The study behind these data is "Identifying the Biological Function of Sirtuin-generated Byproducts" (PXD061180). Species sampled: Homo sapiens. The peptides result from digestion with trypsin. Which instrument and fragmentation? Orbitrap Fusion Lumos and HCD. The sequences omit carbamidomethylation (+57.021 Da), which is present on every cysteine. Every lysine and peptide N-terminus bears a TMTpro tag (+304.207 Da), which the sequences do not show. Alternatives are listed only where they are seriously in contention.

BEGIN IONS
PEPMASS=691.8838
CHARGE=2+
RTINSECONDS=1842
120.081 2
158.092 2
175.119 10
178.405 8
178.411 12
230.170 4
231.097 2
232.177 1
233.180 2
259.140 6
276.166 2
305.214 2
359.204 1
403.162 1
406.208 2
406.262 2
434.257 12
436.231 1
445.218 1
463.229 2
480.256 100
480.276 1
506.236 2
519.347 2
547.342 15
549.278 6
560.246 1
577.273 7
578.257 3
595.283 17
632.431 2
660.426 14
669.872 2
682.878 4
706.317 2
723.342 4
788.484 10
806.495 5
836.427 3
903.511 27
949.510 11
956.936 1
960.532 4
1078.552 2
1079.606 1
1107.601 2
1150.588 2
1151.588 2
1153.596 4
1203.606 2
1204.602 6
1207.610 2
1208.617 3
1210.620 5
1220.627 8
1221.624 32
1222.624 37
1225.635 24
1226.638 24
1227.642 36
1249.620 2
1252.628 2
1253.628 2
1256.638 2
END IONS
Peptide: ELIQN(+0.98)GFTR, probability 0.99
PTMs: deamidation on N5
Elemental formula: C55[13C]7H100N14[15N]2O19
Explained intensity: 52%
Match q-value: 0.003
Protein's organism: Homo sapiens
Measured neutral mass: 1381.753 Da
Stretches of unproven order: none
Identified fragments: {"175.12": "y1", "276.17": "y2", "480.26": "y4", "595.28": "y5", "723.34": "y6", "836.43": "y7", "949.51": "y8", "434.26": "b1", "547.34": "b2", "660.43": "b3", "788.48": "b4", "903.51": "b5", "960.53": "b6", "1107.60": "b7", "158.09": "y1-NH3", "259.14": "y2-NH3", "406.21": "y3-NH3", "463.23": "y4-NH3", "577.27": "y5-H2O", "578.26": "y5-NH3", "706.32": "y6-NH3", "406.26": "a1", "519.35": "a2", "632.43": "a3", "1079.61": "a7", "682.88": "precursor-H2O²⁺", "120.08": "F immonium", "305.21": "cleaved tag"}